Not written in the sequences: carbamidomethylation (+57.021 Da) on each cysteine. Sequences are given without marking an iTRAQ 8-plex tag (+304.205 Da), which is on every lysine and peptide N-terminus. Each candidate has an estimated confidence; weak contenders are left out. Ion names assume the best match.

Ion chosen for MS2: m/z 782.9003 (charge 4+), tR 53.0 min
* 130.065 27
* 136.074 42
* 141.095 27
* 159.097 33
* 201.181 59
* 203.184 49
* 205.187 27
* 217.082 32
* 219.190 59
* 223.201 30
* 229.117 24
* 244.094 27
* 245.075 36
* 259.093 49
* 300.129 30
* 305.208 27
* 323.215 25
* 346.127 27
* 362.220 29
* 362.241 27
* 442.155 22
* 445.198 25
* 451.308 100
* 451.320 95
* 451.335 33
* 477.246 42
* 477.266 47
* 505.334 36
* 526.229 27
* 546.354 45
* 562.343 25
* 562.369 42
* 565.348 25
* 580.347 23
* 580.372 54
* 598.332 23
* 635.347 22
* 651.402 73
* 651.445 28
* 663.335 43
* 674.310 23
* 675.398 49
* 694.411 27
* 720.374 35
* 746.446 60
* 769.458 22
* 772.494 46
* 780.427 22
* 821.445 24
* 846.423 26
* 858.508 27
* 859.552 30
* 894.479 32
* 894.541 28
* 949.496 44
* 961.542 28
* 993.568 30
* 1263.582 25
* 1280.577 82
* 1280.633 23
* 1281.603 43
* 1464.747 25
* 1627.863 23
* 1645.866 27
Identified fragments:
m/z 346.127: internal TDE
m/z 362.241: b1
m/z 445.198: internal SDEI
m/z 451.320: y1
m/z 477.266: b2
m/z 562.343: y2-H2O
m/z 580.372: y2
m/z 635.347: a3
m/z 651.402: y3
m/z 663.335: b3
m/z 720.374: b4
m/z 780.427: y4
m/z 894.479: y5
m/z 993.568: y6
m/z 1280.577: b9
Best match: GN[Deamidated]WGTQSDEIAQVTDEVVNEAEK
Posterior probability: 98%
Competing matches: none close
Elemental formula: C119[13C]14H210N34[15N]2O50 | Precursor mass error: +10.0 ppm | Matched intensity: 28% | Bond coverage: 11 of 22 | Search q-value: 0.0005 | Observed mass: 3127.572 Da

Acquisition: Source organism: Arachis hypogaea. Sample conditions: run type: fraction series; material: shell; extract: high-pH reversed-phase peptide fraction; itraq channels: mixed treatment conditions. Digestion: trypsin. The instrument was TripleTOF 5600.